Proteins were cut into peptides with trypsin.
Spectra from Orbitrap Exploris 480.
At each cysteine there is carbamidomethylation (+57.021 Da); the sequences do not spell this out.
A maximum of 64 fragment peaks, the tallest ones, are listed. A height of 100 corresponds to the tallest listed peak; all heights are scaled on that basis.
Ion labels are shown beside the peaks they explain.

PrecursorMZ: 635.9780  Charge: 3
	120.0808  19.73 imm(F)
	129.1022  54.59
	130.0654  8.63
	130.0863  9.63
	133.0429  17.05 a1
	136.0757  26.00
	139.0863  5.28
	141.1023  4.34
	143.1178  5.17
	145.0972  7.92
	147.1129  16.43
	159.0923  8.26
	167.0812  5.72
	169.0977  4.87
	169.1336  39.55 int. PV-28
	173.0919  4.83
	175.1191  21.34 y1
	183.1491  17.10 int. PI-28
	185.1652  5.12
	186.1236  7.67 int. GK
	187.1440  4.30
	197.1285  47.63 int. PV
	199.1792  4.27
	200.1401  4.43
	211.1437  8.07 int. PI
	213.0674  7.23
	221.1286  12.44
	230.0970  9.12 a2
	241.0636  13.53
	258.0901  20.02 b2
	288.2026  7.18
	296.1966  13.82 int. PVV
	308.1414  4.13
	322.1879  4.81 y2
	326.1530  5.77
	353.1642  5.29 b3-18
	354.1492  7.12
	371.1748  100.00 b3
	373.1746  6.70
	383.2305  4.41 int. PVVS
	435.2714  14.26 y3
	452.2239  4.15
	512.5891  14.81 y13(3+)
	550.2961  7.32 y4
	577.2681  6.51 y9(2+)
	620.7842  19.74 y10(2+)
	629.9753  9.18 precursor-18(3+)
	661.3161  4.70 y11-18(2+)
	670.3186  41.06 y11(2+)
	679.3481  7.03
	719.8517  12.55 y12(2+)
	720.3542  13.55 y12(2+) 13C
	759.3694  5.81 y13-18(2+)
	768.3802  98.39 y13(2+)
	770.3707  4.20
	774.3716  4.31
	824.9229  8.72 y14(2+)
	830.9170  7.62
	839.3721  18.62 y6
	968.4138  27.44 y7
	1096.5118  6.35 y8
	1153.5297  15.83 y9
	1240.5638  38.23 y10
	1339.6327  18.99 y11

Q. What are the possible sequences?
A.
1. CPIPVVSGKECEDIFR (near certain)